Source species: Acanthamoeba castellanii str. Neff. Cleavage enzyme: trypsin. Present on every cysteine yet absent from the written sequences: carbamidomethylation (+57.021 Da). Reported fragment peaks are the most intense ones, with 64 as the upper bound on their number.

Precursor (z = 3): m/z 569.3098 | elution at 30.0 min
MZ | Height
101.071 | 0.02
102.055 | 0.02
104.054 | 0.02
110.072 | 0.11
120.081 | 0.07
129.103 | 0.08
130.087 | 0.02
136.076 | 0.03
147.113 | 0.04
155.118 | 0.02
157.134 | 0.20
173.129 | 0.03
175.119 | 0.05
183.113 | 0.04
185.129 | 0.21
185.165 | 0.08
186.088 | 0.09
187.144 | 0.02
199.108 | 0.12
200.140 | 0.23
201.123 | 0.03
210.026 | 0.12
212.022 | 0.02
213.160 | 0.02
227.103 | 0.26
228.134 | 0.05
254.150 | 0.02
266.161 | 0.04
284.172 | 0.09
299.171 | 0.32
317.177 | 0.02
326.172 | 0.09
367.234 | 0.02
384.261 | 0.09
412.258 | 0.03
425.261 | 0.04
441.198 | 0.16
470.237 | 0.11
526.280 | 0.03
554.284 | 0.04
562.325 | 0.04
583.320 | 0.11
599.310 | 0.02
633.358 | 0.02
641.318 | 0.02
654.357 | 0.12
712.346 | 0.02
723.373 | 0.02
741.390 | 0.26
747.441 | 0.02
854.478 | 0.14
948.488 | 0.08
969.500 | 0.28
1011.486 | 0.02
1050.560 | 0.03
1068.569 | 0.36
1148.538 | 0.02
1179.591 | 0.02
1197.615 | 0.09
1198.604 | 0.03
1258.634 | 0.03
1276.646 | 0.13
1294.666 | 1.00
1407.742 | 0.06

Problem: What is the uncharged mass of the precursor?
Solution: Using (m/z − 1.00728) × 3, the mass is 1704.908 Da.

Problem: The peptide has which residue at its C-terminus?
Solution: The residue is lysine (K).

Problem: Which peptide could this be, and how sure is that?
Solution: LANIPEVDLSALGEHK [99%]

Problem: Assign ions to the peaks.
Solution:
102.06,E immonium
110.07,H immonium
129.10,y1-H2O
130.09,y1-NH3
147.11,y1
157.13,a2
173.13,LS-CO internal
183.11,LS-H2O internal
185.13,b2
186.09,AN internal
199.11,PE-CO internal
200.14,NI-CO internal
201.12,LS internal
227.10,PE internal
228.13,NI internal
266.16,y2-H2O
284.17,y2
299.17,b3
326.17,PEV internal
384.26,a4
412.26,b4
441.20,PEVD internal
470.24,y4
526.28,y10-NH3 2+
554.28,PEVDL internal
583.32,y5
599.31,y11 2+
641.32,PEVDLS internal
654.36,y6
723.37,y7-H2O
741.39,y7
854.48,y8
969.50,y9
1050.56,y10-H2O
1068.57,y10
1197.62,y11
1276.65,y12-H2O
1294.67,y12
1407.74,y13